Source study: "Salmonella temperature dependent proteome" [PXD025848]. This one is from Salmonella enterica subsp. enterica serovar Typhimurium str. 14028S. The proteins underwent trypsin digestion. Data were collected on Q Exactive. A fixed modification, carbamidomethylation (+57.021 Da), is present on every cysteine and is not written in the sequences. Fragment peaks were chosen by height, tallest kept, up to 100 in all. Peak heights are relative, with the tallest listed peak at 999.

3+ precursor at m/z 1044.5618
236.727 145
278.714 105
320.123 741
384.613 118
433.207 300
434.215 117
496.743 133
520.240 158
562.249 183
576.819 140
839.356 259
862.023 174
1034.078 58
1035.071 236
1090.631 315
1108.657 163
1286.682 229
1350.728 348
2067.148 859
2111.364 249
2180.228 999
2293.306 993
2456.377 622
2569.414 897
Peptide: [+43.0058]-EFLENYLLTDQGLEAVNKDKPLGAVALK [uncertain]
Measured neutral mass: 3130.664 Da
Peak labels: 862.023 -> y17^2+, 2067.148 -> y20, 1034.078 -> y20^2+, 2180.228 -> y21, 1090.631 -> y21^2+, 2293.306 -> y22, 2456.377 -> y23, 320.123 -> b2, 433.207 -> b3, 562.249 -> b4, 839.356 -> b6, 520.240 -> int(LENY)